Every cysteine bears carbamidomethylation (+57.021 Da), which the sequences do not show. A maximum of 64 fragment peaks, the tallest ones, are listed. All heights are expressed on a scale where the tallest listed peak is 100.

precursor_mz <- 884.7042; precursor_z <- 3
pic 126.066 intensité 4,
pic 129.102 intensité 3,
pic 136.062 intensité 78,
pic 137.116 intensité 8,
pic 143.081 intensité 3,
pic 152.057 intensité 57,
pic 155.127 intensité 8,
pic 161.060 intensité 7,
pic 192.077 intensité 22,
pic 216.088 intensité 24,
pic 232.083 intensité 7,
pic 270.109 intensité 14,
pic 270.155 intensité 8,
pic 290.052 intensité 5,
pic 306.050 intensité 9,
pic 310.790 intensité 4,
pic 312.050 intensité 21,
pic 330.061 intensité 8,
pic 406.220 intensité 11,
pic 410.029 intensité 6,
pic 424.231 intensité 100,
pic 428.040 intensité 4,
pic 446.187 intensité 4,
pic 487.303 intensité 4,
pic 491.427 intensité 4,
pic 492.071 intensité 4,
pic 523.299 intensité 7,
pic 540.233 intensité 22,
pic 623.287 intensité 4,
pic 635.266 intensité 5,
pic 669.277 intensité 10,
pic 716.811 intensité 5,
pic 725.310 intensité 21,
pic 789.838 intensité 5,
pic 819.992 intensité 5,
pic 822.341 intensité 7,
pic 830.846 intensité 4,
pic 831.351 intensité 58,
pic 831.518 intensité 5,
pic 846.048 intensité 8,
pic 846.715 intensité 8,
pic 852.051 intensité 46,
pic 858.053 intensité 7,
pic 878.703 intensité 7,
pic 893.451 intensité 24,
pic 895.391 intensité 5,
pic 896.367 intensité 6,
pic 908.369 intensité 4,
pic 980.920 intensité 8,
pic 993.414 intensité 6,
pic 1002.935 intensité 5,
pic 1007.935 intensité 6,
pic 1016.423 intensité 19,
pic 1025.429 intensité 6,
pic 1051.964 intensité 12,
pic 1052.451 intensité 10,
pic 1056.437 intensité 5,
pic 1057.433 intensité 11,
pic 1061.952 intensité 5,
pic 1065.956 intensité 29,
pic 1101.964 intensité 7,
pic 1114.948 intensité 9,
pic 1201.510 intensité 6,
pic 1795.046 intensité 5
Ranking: {"R(+10.01)EEDEPEER(+10.01)SGDET(+79.97)PGSEVPGDK(+8.01)": "secure, 99%"}
Calculated monoisotopic mass: 2651.0866 Da | Precursor error: +1.6 ppm | Explained intensity: 49% | Bonds covered: 9 of 22 | Source protein: Heterogeneous nuclear ribonucleoprotein U-like protein 2 (HNRNPUL2, Q1KMD3) | Protein positions: 152-174 | Neutral mass: 2651.091 Da | Order not fixed by the main ion series: R1-D4, P6-D12, P15-E18, P20-G21
Peak annotations: 424.231 is y4 | 831.351 is b14-H3PO4 2+ | 852.051 is prec-H3PO4 3+ | 1065.956 is b19-H3PO4 2+ | 893.451 is y9 | 540.233 is b4 | 725.310 is b12 2+ | 1016.423 is b18-H3PO4 2+ | 270.109 is internal-PGD | 1057.433 is y10-NH3 | 406.220 is y4-H2O | 669.277 is b5 | 1114.948 is b19 2+ | 270.155 is y2 | 137.116 is y1-H2O | 155.127 is y1 | 523.299 is y5 | 878.703 is prec-H2O 3+ | 789.838 is b13 2+

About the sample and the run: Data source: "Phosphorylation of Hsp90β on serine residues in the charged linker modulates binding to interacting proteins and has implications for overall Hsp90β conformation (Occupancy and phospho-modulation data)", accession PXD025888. In terms of species, the sample is from Homo sapiens. Instrument: Orbitrap Fusion.